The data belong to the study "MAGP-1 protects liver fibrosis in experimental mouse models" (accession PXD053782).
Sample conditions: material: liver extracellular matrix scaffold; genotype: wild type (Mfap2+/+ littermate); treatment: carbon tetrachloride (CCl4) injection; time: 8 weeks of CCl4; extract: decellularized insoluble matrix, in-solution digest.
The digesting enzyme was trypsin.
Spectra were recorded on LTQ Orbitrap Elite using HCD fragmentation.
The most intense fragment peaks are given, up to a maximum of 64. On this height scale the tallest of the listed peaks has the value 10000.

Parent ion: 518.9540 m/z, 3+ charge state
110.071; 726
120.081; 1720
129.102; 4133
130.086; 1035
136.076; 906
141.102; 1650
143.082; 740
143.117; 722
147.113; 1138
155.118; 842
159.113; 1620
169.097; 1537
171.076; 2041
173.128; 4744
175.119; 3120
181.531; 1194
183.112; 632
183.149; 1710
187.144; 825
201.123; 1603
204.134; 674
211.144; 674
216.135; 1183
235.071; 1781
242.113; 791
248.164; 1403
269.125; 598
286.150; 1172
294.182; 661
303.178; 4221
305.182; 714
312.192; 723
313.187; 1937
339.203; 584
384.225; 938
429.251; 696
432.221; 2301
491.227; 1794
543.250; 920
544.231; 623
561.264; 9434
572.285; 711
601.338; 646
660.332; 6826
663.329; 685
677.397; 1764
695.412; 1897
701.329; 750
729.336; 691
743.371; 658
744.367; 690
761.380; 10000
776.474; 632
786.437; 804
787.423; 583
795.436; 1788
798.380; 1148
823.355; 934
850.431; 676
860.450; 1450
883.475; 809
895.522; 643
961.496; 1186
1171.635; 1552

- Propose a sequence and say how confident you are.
  APSKPITVTVEEQR
Match confidence: 0.99
Runners-up: none

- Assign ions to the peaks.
  761.380 (y(6)), 561.264 (y(4)), 660.332 (y(5)), 173.128 (int(TV-28)), 303.178 (y(2)), 175.119 (y(1)), 432.221 (y(3)), 313.187 (int(PSK)), 695.412 (b(7)), 677.397 (b(7)-18), 183.149 (int(PI-28)), 141.102 (a(2)), 201.123 (int(TV)), 1171.635 (y(10)), 169.097 (b(2)), 860.450 (y(7)), 961.496 (y(8)), 216.135 (int(SK)), 286.150 (y(2)-17), 384.225 (b(4)), 543.250 (y(4)-18), 312.192 (int(PIT)), 211.144 (int(PI)), 294.182 (int(PIT-18)), 743.371 (y(6)-18), 895.522 (b(9)), 776.474 (b(8)-18), 183.112 (int(TV-18)), 544.231 (y(4)-17), 339.203 (b(7)-18^2)

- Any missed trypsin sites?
  Missed cleavages: none.

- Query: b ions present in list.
  b2, b4, b7 and b9.